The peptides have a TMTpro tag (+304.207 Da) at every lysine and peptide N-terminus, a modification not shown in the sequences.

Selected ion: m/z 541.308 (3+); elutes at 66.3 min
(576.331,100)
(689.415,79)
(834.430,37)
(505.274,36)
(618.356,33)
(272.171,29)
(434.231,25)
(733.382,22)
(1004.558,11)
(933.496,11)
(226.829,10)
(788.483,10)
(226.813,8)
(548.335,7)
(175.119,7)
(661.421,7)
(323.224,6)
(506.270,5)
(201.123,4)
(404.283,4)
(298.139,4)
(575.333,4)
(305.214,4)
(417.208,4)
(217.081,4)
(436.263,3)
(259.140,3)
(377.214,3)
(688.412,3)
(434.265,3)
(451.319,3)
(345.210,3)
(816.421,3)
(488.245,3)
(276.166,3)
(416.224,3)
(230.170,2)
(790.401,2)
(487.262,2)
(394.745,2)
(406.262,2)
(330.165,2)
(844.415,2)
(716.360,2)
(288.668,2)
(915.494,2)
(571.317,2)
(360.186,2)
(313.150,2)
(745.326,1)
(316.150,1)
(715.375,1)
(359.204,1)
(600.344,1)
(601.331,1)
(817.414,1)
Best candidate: EAAIVTDIAGTTR (0.99)
Modified residues: only the fixed ones
Monoisotopic mass: 1620.9007 Da
Matched intensity: 82%
Backbone bonds with an ion: 10 of 12
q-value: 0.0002
Marked peaks: 175.119 [y1], 201.123 [internal-VT], 217.081 [internal-TD], 259.140 [y2-NH3], 276.166 [y2], 298.139 [internal-VTD-H2O], 305.214 [tag ion], 316.150 [internal-VTD], 330.165 [internal-TDI], 359.204 [y3-H2O], 360.186 [y3-NH3], 377.214 [y3], 406.262 [a1], 416.224 [y4-H2O], 417.208 [y4-NH3], 434.231 [y4], 487.262 [y5-H2O], 488.245 [y5-NH3], 505.274 [y5], 548.335 [a3], 576.331 [b3], 600.344 [y6-H2O], 601.331 [y6-NH3], 618.356 [y6], 661.421 [a4], 689.415 [b4], 715.375 [y7-H2O], 716.360 [y7-NH3], 733.382 [y7], 788.483 [b5], 816.421 [y8-H2O], 834.430 [y8], 915.494 [y9-H2O], 933.496 [y9], 1004.558 [b7]

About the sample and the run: Digested with trypsin. The instrument in this experiment was Orbitrap Fusion Lumos.